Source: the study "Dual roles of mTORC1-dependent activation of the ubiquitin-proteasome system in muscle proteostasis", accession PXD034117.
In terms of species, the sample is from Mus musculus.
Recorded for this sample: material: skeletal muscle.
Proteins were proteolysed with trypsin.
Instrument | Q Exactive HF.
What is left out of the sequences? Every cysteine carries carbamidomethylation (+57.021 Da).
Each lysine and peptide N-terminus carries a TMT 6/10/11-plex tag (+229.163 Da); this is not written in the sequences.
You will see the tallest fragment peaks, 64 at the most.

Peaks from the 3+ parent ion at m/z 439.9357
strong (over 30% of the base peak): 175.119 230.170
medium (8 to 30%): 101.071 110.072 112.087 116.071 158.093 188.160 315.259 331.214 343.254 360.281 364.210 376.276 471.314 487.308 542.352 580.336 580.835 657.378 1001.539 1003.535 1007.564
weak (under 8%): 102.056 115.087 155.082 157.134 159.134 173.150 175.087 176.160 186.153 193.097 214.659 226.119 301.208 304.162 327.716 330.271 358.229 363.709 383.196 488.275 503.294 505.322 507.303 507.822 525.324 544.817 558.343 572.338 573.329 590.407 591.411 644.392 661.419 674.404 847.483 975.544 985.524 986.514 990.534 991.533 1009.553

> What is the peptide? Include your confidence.
IQADKER
Chance of being right: 99%
Alternative assignments: none

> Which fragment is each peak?
101.07 imm Q | 102.06 imm E | 112.09 imm R-NH3 | 158.09 y1-NH3 | 175.12 y1 | 230.17 whole tag | 304.16 y2 | 315.26 a1 | 331.21 y3^2 | 343.25 b1 | 471.31 b2 | 488.28 y6^2 | 507.82 b5^2 | 525.32 b3-NH3 | 542.35 b3 | 572.34 b6^2 | 644.39 y3-NH3 | 657.38 b4 | 661.42 y3 | 847.48 y5 | 975.54 y6

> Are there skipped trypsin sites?
1, located after K5.

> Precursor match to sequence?
Computed m/z 439.9345, giving +2.6 ppm error.

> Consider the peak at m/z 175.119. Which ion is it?
The signal at m/z 175.119 corresponds to y1, namely the last residue (R), charge 1+.